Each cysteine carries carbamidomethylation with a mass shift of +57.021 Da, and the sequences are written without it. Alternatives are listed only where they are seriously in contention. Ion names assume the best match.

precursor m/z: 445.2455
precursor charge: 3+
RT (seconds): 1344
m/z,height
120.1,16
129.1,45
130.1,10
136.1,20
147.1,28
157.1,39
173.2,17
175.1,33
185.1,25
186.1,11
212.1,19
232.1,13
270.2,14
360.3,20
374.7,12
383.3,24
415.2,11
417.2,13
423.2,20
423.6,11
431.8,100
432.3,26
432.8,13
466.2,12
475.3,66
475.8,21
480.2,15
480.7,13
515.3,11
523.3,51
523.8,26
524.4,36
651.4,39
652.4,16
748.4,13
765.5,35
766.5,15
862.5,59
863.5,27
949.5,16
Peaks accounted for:
232.1  y2
360.3  y3
523.3  y4
651.4  y5
765.5  y6
383.3  y6++
862.5  y7
431.8  y7++
949.5  y8
475.3  y8++
523.8  y9++
157.1  y1-H2O
748.4  y6-NH3
466.2  y8-H2O++
270.2  b3-H2O
147.1  a2
175.1  y1 or b2
136.1  immonium Y
652.4  y5 M+1
766.5  y6 M+1
863.5  y7 M+1
Top candidate: SSLPSPNKYKGR
Confidence in the match: 99%
Molecular formula: C58H96N18O18
Share of listed intensity explained: 66%
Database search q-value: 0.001
Protein: Ocp3 (OCP3, B0F9V8)
Location: 409-420
Neutral mass: 1332.715 Da

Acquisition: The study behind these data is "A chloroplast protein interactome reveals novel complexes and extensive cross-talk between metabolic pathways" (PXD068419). The sample originates from Chlamydomonas reinhardtii. Sample details: material: cells; genotype: expressing Venus-3xFLAG-tagged chloroplast protein; treatment: anti-FLAG affinity purification; medium: TP medium, air bubbling, 150 umol photons m-2 s-1 light; extract: FLAG pull-down eluate, in-gel tryptic digest. The peptides come from proteins digested with trypsin. Measurements were performed with Orbitrap Fusion Lumos as the instrument. Fragment masses are of low resolution, good to about 0.5 m/z.